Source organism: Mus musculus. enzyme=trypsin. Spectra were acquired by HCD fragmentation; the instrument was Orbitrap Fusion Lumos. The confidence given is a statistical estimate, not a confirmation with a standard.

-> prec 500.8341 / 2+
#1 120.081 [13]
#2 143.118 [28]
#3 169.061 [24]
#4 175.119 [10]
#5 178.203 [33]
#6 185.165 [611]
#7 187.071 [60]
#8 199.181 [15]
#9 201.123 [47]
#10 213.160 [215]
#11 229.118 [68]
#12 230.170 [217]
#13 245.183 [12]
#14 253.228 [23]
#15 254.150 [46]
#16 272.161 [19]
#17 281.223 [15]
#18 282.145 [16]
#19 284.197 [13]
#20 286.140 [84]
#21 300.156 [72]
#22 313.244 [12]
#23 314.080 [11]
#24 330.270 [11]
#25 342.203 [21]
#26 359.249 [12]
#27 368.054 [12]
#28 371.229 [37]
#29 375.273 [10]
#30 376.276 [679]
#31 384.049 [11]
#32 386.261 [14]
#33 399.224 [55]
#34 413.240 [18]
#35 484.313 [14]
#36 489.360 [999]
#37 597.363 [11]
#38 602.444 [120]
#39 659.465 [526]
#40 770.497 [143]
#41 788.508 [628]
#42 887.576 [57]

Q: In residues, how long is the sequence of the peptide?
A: 7 residues.

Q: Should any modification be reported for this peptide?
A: Yes - a TMT 6/10/11-plex tag on K7.

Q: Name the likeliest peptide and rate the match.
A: IVEGILK[TMT6plex]
Est. probability: 99%

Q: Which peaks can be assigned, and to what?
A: internal-EG-H2O (169.061); a2 (185.165); internal-EG (187.071); internal-VE-CO (201.123); b2 (213.160); internal-VE (229.118); tag ion (230.170); internal-EGI-H2O (282.145); internal-GIL (284.197); internal-VEG (286.140); internal-EGI (300.156); b3 (342.203); y1-NH3 (359.249); a4 (371.229); y1 (376.276); b4 (399.224); internal-EGIL (413.240); y2 (489.360); y3 (602.444); y4 (659.465); y5-H2O (770.497); y5 (788.508); y6 (887.576)

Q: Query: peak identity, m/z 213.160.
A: Identity of m/z 213.160: b2 - the first 2 residues (IV), charge 1+.

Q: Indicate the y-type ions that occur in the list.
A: y1, y2, y3, y4, y5 and y6.

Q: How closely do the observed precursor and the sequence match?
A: We calculate m/z 500.8338, so the error is +0.5 ppm.

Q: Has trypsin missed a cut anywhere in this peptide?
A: The peptide contains none.